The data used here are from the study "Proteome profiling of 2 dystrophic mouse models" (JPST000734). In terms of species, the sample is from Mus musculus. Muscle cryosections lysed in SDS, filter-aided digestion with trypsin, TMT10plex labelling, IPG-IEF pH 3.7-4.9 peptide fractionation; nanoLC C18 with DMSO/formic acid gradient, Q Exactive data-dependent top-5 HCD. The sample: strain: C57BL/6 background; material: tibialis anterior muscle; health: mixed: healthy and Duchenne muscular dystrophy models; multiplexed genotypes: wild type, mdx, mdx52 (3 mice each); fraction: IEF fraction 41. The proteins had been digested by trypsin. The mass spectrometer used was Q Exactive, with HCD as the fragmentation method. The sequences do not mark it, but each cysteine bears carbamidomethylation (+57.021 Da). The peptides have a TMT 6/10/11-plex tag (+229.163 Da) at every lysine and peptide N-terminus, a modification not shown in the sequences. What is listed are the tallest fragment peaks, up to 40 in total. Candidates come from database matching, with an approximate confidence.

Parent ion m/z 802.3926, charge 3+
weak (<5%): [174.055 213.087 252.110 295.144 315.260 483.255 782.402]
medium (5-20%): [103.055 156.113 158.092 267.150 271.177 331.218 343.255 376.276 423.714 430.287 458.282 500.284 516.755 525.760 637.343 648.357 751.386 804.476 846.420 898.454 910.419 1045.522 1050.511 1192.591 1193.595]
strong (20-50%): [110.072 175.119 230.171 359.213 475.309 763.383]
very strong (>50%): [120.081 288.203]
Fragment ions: 175.12 is y1 | 288.20 is y2 | 500.28 is y4 | 637.34 is y5 | 751.39 is y6 | 898.45 is y7 | 1045.52 is y8 | 1192.59 is y9 | 359.21 is b1 | 458.28 is b2 | 648.36 is b3 | 763.38 is b4 | 910.42 is b5 | 158.09 is y1-NH3 | 271.18 is y2-NH3 | 483.26 is y4-NH3 | 846.42 is b5-CH4SO | 1050.51 is b7-CH4SO | 331.22 is a1 | 430.29 is a2 | 213.09 is internal PD | 252.11 is internal NH | 267.15 is internal FF-CO | 295.14 is internal FF | 110.07 is H immonium | 120.08 is F immonium | 230.17 is tag ion | 1193.60 is y9 iso1
Hits:
  EVW(+3.99)DM(+15.99)FGVFFFNHPDLR - 90%
Modifications: oxidation to kynurenine on W3 and oxidation on M5
Molecular formula: C111[13C]4H158N25[15N]O29S
Monoisotopic mass: 2404.1513 Da
Mass error: +1.9 ppm
Bond coverage: 13 of 16
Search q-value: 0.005
Protein: NADH dehydrogenase [ubiquinone] iron-sulfur protein 3, mitochondrial (Ndufs3, Q9DCT2)
Protein positions: 168-184
Species: Mus musculus
Precursor neutral mass: 2404.156 Da
Stretches of unproven order: F6-V8, P14-D15